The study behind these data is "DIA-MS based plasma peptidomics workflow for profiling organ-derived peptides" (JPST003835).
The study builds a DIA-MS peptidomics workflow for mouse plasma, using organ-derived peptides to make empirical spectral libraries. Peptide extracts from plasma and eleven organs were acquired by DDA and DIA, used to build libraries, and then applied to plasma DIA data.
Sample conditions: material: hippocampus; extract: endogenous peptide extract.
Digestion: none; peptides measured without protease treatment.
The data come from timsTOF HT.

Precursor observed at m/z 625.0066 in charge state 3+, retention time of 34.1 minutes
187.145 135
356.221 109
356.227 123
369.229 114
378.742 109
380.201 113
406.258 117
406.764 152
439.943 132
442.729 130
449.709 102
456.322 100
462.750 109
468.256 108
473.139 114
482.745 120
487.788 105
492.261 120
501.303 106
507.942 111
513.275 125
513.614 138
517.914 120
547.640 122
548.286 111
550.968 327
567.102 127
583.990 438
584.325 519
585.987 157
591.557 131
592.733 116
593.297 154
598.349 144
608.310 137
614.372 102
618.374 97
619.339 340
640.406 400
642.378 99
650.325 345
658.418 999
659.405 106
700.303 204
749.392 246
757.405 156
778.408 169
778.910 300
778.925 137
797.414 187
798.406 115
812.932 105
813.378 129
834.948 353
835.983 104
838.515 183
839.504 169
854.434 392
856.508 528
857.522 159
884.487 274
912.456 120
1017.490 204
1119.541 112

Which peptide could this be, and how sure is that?
TLKLTTPTYGDLNHLVS (near certain)

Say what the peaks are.
187.145	a2
369.229	b7-H2O 2+
456.322	b4
608.310	y11 2+
619.339	parent-NH3 3+
640.406	b6-H2O
650.325	y12-NH3 2+
658.418	b6
778.408	b14 2+
778.910	b14 2+ 13C
797.414	y7
834.948	b15 2+
838.515	b8-H2O
854.434	y8
856.508	b8
884.487	b16 2+
1017.490	y9

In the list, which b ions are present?
b4, b6, b8, b14, b15 and b16.

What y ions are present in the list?
y7, y8, y9 and y11.